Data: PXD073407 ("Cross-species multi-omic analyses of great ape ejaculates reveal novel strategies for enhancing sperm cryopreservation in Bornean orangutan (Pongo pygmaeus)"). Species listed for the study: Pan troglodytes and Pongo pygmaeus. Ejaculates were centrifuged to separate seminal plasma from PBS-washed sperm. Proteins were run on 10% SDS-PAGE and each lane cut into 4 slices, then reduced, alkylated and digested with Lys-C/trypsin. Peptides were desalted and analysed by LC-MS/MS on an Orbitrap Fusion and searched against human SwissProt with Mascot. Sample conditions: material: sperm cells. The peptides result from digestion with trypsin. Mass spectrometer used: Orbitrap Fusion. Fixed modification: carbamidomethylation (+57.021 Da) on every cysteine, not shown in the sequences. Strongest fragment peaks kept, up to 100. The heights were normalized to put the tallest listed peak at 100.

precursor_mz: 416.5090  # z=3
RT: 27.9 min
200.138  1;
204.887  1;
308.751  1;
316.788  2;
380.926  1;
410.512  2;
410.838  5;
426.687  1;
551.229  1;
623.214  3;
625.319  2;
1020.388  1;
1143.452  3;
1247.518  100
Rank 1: no reliable match